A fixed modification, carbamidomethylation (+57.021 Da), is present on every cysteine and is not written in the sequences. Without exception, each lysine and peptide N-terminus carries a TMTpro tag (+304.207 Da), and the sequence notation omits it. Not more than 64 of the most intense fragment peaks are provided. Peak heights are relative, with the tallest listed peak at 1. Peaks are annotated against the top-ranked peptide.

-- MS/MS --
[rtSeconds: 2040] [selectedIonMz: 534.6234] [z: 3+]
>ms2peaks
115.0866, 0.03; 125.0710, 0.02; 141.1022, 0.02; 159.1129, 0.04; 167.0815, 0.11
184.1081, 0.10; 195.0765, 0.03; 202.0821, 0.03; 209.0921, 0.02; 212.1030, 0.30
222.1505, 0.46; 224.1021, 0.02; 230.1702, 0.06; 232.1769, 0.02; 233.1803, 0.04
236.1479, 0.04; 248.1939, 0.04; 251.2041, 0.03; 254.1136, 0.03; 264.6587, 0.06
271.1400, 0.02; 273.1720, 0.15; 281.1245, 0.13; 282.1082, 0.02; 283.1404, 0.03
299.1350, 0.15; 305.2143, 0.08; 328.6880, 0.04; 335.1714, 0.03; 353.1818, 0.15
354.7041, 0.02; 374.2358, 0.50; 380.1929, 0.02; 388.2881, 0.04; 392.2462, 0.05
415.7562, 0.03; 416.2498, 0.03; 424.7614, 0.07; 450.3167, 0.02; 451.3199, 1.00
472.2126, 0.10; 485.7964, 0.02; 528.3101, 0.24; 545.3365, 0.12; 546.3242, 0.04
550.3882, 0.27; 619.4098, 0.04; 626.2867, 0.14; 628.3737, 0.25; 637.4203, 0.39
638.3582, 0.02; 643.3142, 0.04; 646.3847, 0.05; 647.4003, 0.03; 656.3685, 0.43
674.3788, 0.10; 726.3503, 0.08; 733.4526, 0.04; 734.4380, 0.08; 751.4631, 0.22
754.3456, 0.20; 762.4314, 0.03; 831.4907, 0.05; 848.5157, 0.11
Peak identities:
451.32,y1
656.37,b4-H3PO4
637.42,y3
212.10,internal-PN
550.39,y2
528.31,b3-H3PO4
751.46,y4
754.35,b4
299.14,internal-PNS
626.29,b3
281.12,internal-PNS-H2O
848.52,y5
472.21,b1
184.11,internal-PN-CO
305.21,tag ion
726.35,a4
734.44,y4-NH3
424.76,y5²⁺
831.49,y5-NH3
619.41,y3-H2O
733.45,y4-H2O
202.08,internal-NS
283.14,internal-PGQ
416.25,y5-NH3²⁺
415.76,y5-H2O²⁺
380.19,internal-PGQP
Sequences that fit:
  S(ph)PGQPNSVK - high
PTMs: phosphorylation on S1 | Molecular formula: C54[13C]14H115N14[15N]4O23P | Monoisotopic mass: 1600.8471 Da | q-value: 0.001 | Species: Homo sapiens | Observed mass: 1600.848 Da | Termini: one end was not made by the enzyme | Order taken from the database: P2-G3

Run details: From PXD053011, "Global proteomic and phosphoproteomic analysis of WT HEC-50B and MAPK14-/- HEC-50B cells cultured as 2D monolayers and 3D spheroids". Material from Homo sapiens was analysed. The sample: strain: HEC-50B; material: cells; time: 12 days culture; extract: phosphopeptides (Fe-NTA enrichment); mixed conditions: wild type and MAPK14 knockout, 2D monolayer and 3D spheroid; fraction: 3. Proteins were subjected to digestion with trypsin. These are HCD spectra acquired on Orbitrap Exploris 480.